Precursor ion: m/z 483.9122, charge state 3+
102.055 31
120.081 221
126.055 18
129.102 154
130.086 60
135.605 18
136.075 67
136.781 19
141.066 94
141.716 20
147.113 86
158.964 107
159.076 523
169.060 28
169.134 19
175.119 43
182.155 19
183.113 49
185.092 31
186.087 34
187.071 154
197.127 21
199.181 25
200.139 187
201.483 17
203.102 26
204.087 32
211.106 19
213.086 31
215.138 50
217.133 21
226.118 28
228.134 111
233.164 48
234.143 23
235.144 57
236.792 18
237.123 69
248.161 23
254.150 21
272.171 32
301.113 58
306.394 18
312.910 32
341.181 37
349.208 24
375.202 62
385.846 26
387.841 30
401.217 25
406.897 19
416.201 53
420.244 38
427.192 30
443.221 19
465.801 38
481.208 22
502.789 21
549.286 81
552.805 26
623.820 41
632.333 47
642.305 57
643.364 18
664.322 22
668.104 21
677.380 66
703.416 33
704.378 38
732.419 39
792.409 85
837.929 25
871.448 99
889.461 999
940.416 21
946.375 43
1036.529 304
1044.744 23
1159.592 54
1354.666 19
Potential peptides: {"DANLFPDKEATTK": "99%"}
Modified residues: none
Molecular formula: C63H100N16O23
Intensity explained: 69%
Cleavages seen: 11 of 12
Species: Nitrososphaera viennensis
Measured neutral mass: 1448.715 Da
Residues whose order the peaks leave open: D1-A2
What each peak is: y8 889.461, a2 159.076, y9 1036.529, immonium F 120.081, int(NL-CO) 200.139, y1-H2O 129.102, b2 187.071, int(NL) 228.134, y8-H2O 871.448, y1 147.113, y7 792.409, y5 549.286, y6 677.380, int(NLF) 375.202, y1-NH3 130.086, b3 301.113, int(PDKEAT) 642.305, y11 2+ 632.333, y11-NH3 2+ 623.820, y4 420.244, int(PDK) 341.181, int(AN) 186.087, int(PD) 213.086, immonium E 102.055, int(PD-CO) 185.092, b2-H2O 169.060, int(TT) 203.102, y3 349.208, y2 248.161

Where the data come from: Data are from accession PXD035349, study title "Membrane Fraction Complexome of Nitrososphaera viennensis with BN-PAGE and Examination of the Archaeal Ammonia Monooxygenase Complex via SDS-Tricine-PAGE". The sample is from Nitrososphaera viennensis EN76. Conditions of this sample: strain: EN76; material: membrane fraction; medium: freshwater medium with ammonium chloride and pyruvate; setting: continuous bioreactor culture; extract: n-dodecyl-beta-D-maltoside solubilised membrane proteins, gel bands. The protein sample was treated with trypsin for digestion. MS instrument: Q Exactive HF. The software merged each recognised isotope cluster into one peak at charge 1.